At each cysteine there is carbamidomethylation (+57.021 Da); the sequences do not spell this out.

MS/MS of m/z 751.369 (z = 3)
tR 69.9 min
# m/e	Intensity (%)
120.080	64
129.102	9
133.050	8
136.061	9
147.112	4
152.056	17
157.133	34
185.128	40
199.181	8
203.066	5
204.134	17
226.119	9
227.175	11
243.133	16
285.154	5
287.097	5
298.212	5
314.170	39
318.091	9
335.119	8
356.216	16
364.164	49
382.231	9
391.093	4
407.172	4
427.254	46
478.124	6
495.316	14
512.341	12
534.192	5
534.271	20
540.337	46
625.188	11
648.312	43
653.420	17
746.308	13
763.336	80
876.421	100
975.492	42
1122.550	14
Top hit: ALELLISDDCFVLDNGLCGK (99%)
Monoisotopic mass: 2251.0865 Da
Backbone bonds with an ion: 14 of 19
Source protein: Macrophage-capping protein (CAPG, P40121)
Precursor neutral mass: 2251.085 Da
Specificity: one end was not made by the enzyme
Stretches of unproven order: A1-L2, S7-C10, G16-L17
Fragment ions: immonium F (120.080); y1-H2O+ (129.102); y1+ (147.112); a2+ (157.133); b2+ (185.128); int. LL-CO (199.181); int. SD (203.066); y2+ (204.134); int. LL (227.175); int. LE (243.133); int. NGL (285.154); int. DNG (287.097); b3+ (314.170); int. SDD (318.091); int. LEL (356.216); y3+ (364.164); int. DDC (391.093); int. CFV (407.172); b4+ (427.254); int. SDDC (478.124); a5+ (512.341); y5+ (534.271); b5+ (540.337); y6+ (648.312); b6+ (653.420); y7-NH3+ (746.308); y7+ (763.336); y8+ (876.421); y9+ (975.492); y10+ (1122.550)

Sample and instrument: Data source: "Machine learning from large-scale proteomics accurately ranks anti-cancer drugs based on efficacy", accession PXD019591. Taxonomy: Homo sapiens. Sample details: material: cancer cell line. Enzyme: trypsin. MS instrument: Q Exactive Plus.